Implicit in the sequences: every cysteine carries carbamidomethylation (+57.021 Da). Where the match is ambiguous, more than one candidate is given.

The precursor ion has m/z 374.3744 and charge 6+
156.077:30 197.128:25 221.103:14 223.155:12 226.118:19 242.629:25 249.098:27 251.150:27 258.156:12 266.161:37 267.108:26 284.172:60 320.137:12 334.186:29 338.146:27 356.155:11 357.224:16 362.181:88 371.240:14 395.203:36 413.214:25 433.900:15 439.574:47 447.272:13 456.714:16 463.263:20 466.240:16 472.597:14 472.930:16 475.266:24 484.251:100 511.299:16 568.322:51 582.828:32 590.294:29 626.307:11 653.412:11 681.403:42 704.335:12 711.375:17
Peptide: ELHLDNNKLTRVPGGLAEHK
ID confidence: very likely, 90%
Calculated monoisotopic mass: 2240.2026 Da
Matched intensity: 65%
Bond coverage: 5 of 19
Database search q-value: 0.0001
Organism: Homo sapiens
Residues the ladder does not order: E1-L9, T10-P13, G14-L16, H19-K20
Explained peaks: 197.128: internal-VP, 223.155: internal-LH-CO, 242.629: y4++, 249.098: internal-EH-H2O, 251.150: internal-LH, 258.156: internal-TR, 266.161: y2-H2O+, 267.108: internal-EH, 284.172: y2+, 320.137: internal-AEH-H2O, 338.146: internal-AEH, 357.224: internal-TRV, 362.181: b3-H2O+, 371.240: internal-LTR, 395.203: y3-H2O+, 413.214: y3+, 466.240: y4-H2O+, 475.266: b4-H2O+, 484.251: y4+, 582.828: y11++, 590.294: b5-H2O+, 704.335: b6-H2O+, 711.375: y7+

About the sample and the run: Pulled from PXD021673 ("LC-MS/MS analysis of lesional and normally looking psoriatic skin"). Species sampled: Homo sapiens. Experimental condition: material: healthy skin; clinical group: healthy volunteer. Digestion of the proteins employed trypsin. How were the spectra acquired? On Q Exactive, using HCD.